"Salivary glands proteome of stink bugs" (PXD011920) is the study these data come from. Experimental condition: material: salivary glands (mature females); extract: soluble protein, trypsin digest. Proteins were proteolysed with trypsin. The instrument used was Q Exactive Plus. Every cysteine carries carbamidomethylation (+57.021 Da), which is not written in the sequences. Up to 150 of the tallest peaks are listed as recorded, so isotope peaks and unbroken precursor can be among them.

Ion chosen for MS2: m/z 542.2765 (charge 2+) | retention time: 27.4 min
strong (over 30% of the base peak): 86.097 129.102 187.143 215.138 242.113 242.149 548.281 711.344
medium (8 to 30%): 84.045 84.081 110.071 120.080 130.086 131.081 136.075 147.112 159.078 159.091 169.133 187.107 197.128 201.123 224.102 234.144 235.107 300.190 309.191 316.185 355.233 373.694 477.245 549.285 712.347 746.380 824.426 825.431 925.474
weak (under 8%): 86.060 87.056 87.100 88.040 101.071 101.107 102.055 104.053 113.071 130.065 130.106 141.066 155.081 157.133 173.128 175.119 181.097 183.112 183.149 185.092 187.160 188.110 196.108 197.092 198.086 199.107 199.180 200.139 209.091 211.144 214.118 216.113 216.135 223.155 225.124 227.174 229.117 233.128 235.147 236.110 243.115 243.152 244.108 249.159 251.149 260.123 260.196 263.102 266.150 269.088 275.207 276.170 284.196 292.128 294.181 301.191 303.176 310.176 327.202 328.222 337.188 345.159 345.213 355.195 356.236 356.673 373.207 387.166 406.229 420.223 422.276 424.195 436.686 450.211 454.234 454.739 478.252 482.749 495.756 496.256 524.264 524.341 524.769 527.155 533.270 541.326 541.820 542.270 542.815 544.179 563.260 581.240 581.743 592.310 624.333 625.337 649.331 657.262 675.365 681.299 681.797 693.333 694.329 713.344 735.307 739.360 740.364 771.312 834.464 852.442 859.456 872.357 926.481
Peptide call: GTTIYAGWSK (prob. 0.99)
Calculated monoisotopic mass: 1082.5397 Da | Precursor mass error: -1.1 ppm | Cleavages seen: 8 of 9 | Observed mass: 1082.538 Da | Residues whose order the peaks leave open: G1-T2
Assigned peaks: immonium K-NH3 = 84.081, immonium L/I = 86.097, immonium L/I+i = 87.100, immonium K = 101.107, y1-H2O = 129.102, y1-NH3 = 130.086, y1-H2O+i = 130.106, a2 = 131.081, immonium Y = 136.075, b2-H2O = 141.066, y1 = 147.112, b2 = 159.078, immonium W = 159.091, internal TI-CO = 187.143, internal TI-H2O = 197.128, internal TI = 215.138, internal GW-CO = 216.113, y2-H2O = 216.135, y2 = 234.144, internal YA = 235.107, y2+i = 235.147, internal YA+i = 236.110, b3-H2O = 242.113, b3-H2O+i = 243.115, internal GW = 244.108, b3 = 260.123, internal YAG = 292.128, internal TTI = 316.185, a4 = 345.213, b4-H2O = 355.195, b4 = 373.207, y3 = 420.223, y8-H2O^2 = 454.234, y8-H2O^2+i = 454.739, y4 = 477.245, y4+i = 478.252, parent-H2O^2 = 533.270, y5 = 548.281, y5+i = 549.285, y6-H2O = 693.333, y6 = 711.344, y6+i = 712.347, y6+2i = 713.344, y7 = 824.426, y7+i = 825.431, y8 = 925.474, y8+i = 926.481